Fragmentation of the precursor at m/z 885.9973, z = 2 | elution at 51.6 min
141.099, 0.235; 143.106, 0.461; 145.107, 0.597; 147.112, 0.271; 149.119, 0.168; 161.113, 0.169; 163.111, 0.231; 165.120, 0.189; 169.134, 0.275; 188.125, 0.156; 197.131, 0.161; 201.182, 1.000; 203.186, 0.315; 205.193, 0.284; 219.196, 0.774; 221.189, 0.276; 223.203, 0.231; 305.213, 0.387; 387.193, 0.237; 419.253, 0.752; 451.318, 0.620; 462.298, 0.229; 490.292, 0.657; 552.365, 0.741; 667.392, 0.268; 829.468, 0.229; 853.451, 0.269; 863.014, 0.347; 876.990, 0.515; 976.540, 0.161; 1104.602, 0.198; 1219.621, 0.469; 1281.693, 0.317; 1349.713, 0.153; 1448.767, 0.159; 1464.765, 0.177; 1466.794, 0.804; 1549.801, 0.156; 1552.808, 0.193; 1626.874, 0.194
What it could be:
  (itraq8)-NAPLEFQN(deam)TK(itraq8) [0.99]
Modifications: an iTRAQ 8-plex tag on the N-terminus, deamidation on N8 and an iTRAQ 8-plex tag on K10 | Formula: C65[13C]14H127N19[15N]2O24 | Precursor error: +1.5 ppm | Share of listed intensity explained: 40% | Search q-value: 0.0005 | Order taken from the database: P3-E5
Fragment annotation: intact tag = 305.213, b1+ = 419.253, y1+ = 451.318, a2+ = 462.298, b2+ = 490.292, y2+ = 552.365, y3+ = 667.392, b5+ = 829.468, precursor-H2O++ = 876.990, b6+ = 976.540, b7+ = 1104.602, b8+ = 1219.621, y8+ = 1281.693

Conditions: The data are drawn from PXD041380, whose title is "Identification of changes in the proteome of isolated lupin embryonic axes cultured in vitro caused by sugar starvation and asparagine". The study covers Lupinus albus and Lupinus mutabilis. Axes ground in liquid nitrogen, Tris buffer extraction, TCA/acetone precipitation, FASP digestion, iTRAQ 8plex labelling, pooled, high-pH reversed-phase fractionation (25 fractions), LC-MS/MS on Q Exactive. Recorded for this sample: material: embryonic axes; time: 96 h in vitro culture; medium: Heller medium. Protein digestion was performed with trypsin. MS/MS acquired on Q Exactive.